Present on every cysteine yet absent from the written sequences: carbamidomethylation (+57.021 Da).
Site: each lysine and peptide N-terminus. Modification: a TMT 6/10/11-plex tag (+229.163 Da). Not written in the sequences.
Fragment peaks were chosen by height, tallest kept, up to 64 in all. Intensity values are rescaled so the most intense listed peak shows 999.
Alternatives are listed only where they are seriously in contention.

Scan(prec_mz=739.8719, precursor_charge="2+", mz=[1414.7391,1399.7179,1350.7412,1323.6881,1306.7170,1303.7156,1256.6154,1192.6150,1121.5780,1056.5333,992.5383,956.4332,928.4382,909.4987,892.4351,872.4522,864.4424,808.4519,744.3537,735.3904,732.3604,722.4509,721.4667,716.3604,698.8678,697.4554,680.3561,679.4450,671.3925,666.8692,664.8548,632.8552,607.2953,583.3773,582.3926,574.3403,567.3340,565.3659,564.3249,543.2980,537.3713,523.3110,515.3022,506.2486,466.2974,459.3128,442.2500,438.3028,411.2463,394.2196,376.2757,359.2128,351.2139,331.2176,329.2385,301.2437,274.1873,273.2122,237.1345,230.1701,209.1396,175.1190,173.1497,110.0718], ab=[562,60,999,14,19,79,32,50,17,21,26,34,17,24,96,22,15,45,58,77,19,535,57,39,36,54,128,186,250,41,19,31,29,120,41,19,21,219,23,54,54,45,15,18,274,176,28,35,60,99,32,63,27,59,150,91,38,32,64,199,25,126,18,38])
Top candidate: EM[Oxidation]THPDM[Oxidation]K
Confidence: strong, 90%
Modified residues: oxidation on M2 and oxidation on M7
Precursor error: -1.2 ppm
Bond coverage: 6 of 7
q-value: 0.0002
Stretches of unproven order: P5-D6
Assignments: 671.39 y4-CH4SO, 230.17 intact tag, 459.31 y2-CH4SO, 680.36 b4-CH4SO, 892.44 b6-CH4SO, 735.39 y4, 359.21 b1, 331.22 a1, 744.35 b4, 543.30 b3-CH4SO, 523.31 y2, 808.45 y5-CH4SO, 716.36 a4, 110.07 Imm-H, 956.43 b6, 376.28 y1, 607.30 b3, 442.25 b2-CH4SO, 909.50 y6-CH4SO, 872.45 y5, 1056.53 y7-CH4SO, 574.34 y3-CH4SO, 506.25 b2, 928.44 a6

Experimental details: The sample analysed here came from Staphylococcus aureus. Peptides were produced with trypsin as the protease. Source instrument: Q Exactive.